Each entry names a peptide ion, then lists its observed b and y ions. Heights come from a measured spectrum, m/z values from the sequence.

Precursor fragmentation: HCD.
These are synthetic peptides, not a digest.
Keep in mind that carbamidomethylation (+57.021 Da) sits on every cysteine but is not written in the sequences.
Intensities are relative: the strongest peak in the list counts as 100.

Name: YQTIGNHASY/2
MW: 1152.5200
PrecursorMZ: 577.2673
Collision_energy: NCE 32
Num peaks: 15
182.081 19 y1
269.113 20 y2
292.129 90 b2
296.130 3 y5++
393.177 20 b3
477.209 25 y4
486.730 12 b9++
591.252 5 y5
648.274 50 y6
761.358 26 y7
814.384 4 b7
862.405 100 y8
885.421 4 b8
972.453 7 b9
990.464 5 y9

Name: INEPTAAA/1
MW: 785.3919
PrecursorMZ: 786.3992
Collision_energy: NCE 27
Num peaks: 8
228.134 3 b2
357.177 8 b3
430.230 100 y5
555.277 7 b5
559.272 22 y6
626.314 44 b6
673.315 5 y7
697.352 74 b7

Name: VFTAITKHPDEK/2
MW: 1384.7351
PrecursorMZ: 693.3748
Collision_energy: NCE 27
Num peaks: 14
147.113 41 y1
247.144 21 b2
276.155 18 y2
348.192 13 b3
419.229 13 b4
488.235 75 y4
570.306 100 y10++
625.294 53 y5
643.841 59 y11++
854.437 50 y7
967.521 25 y8
1038.558 17 y9
1110.594 24 b10
1139.605 63 y10

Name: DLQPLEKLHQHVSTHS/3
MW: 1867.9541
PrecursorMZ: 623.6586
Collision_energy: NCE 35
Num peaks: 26
106.050 43 y1
216.098 6 y4++
229.118 100 b2
243.109 66 y2
334.162 5 y6++
344.156 20 y3
357.177 22 b3
431.188 45 y4
454.230 2 b4
466.720 8 y8++
523.262 4 y9++
530.257 24 y5
567.314 3 b5
587.310 18 y10++
651.831 21 y11++
667.316 28 y6
696.356 6 b6
708.373 16 y12++
756.900 95 y13++
795.374 8 y7
813.934 4 b14++
820.929 5 y14++
932.433 16 y8
1045.517 9 y9
1173.612 3 y10
1302.655 4 y11

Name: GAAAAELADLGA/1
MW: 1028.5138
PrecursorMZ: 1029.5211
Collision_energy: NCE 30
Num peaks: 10
200.103 18 b3
260.160 6 y3
271.140 49 b4
342.177 48 b5
471.220 100 b6
559.309 10 y6
584.304 89 b7
655.341 37 b8
770.368 68 b9
883.452 14 b10

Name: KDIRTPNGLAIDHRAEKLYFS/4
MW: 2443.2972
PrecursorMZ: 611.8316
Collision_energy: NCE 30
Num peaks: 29
106.050 3 y1
244.129 4 b2
253.118 17 y2
357.213 4 b3
413.233 2 b7++
416.182 2 y3
441.743 3 b8++
498.285 11 b9++
507.274 1 y8++
533.804 13 b10++
575.804 100 y9++
590.346 7 b11++
633.317 2 y10++
639.354 19 b17+++
647.859 48 b12++
677.048 7 b18+++
689.859 3 y11++
696.704 2 y18+++
725.378 10 y12++
731.403 8 b19+++
734.399 10 y19+++
772.741 22 y20+++
780.425 2 b20+++
781.920 2 y13++
786.403 2 y6
810.431 3 y14++
825.458 2 b7
867.452 1 y15++
882.479 3 b8

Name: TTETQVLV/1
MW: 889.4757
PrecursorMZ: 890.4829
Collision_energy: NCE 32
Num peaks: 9
203.103 58 b2
231.170 9 y2
330.239 4 y3
332.145 72 b3
433.193 73 b4
458.297 4 y4
561.251 100 b5
660.320 91 b6
773.404 8 b7

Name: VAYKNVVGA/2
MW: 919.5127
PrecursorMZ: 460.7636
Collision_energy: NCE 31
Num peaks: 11
147.076 87 y2
171.113 40 b2
246.145 8 y3
334.176 5 b3
462.271 10 b4
576.314 55 b5
587.351 10 y6
675.382 100 b6
750.414 24 y7
774.451 12 b7
821.452 14 y8

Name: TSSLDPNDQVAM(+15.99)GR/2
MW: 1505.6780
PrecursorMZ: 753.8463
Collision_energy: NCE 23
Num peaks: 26
189.087 5 b2
232.140 8 y2
276.119 5 b3
379.176 5 y3
389.203 6 b4
450.213 14 y4
502.235 30 y9++
504.230 50 b5
549.281 6 y5
559.748 11 y10++
616.290 7 y11++
659.806 21 y12++
677.340 6 y6
703.322 3 y13++
715.326 2 b7
792.367 5 y7
830.353 4 b8
906.410 3 y8
958.411 2 b9
1003.463 100 y9
1057.480 7 b10
1118.490 30 y10
1128.517 2 b11
1231.574 3 y11
1275.552 2 b12
1318.606 4 y12

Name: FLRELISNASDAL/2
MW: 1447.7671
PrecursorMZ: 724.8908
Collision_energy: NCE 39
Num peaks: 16
132.102 49 y1
203.139 45 y2
261.160 13 b2
417.261 25 b3
487.277 7 b8++
522.795 13 b9++
546.303 39 b4
659.388 100 b5
772.472 95 b6
859.504 40 b7
973.547 68 b8
1044.584 12 b9
1131.616 8 b10
1188.622 4 y11
1246.643 66 b11
1317.680 4 b12

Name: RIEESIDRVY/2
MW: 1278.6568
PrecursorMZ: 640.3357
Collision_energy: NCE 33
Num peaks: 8
182.081 20 y1
437.251 80 y3
500.265 100 b8++
549.799 20 b9++
728.394 20 b6
752.394 20 y6
843.421 80 b7
1010.479 20 y8